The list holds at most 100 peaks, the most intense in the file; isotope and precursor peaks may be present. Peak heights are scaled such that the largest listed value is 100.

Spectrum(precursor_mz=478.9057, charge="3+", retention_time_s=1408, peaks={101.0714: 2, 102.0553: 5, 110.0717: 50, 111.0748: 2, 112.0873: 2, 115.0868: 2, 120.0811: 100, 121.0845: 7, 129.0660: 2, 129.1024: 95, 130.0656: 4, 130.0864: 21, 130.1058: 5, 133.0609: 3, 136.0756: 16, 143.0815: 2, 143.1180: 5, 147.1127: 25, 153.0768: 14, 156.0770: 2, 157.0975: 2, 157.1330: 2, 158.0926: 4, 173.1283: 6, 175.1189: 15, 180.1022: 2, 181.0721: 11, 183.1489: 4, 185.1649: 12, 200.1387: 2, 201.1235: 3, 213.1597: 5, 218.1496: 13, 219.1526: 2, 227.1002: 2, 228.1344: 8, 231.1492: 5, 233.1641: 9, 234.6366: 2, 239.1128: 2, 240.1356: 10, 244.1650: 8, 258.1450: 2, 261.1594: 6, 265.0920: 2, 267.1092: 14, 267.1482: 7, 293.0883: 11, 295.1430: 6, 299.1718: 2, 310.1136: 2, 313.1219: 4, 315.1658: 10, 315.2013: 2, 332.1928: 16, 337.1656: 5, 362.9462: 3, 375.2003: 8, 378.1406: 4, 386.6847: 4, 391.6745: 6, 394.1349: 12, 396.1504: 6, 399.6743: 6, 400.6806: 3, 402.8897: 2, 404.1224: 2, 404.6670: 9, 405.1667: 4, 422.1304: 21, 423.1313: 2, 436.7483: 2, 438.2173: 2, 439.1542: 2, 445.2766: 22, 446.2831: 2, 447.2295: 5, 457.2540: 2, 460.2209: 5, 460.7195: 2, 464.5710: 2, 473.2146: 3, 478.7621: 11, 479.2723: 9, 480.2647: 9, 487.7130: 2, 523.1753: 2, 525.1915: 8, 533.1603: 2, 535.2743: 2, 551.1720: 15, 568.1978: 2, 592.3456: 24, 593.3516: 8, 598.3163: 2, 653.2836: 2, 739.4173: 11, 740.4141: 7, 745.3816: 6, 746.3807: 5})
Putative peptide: [+43.0058]-HEEEKFFLNAK
Confidence: fairly high, 90%
Not ruled out: HEEEK[+43.0058]FFLNAK (very low, 10%)
Modified residues: carbamylation on the N-terminus
Theoretical neutral mass: 1433.6939 Da
Cleavages seen: 10 of 10
Protein's organism: Homo sapiens
Observed mass: 1433.695 Da
Residues whose order the peaks leave open: none
What each peak is for the first candidate:
y1	147.1127
y2	218.1496
y3	332.1928
y4	445.2766
y5	592.3456
y6	739.4173
b1	181.0721
b2	310.1136
b3	439.1542
b4	568.1978
y1-H2O	129.1024
y1-NH3	130.0864
y2-H2O	200.1387
y2-NH3	201.1235
y3-NH3	315.1658
a1	153.0768
int(LN)	228.1344
int(FL-CO)	233.1641
int(EK-H2O)	240.1356
int(EK)	258.1450
int(FL)	261.1594
int(FF-CO)	267.1482
int(FF)	295.1430
int(LNA)	299.1718
int(FLN)	375.2003
E immonium	102.0553
H immonium	110.0717
F immonium	120.0811
H immonium 13C	111.0748
F immonium 13C	121.0845
y1-H2O 13C	130.1058
y2 13C	219.1526
y4 13C	446.2831
y5 13C	593.3516
y6 13C	740.4141

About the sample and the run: The sample was sourced from Homo sapiens. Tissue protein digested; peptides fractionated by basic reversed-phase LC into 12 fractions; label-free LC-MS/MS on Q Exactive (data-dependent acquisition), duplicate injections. The protein sample was treated with trypsin for digestion. Tandem mass spectra were obtained by HCD.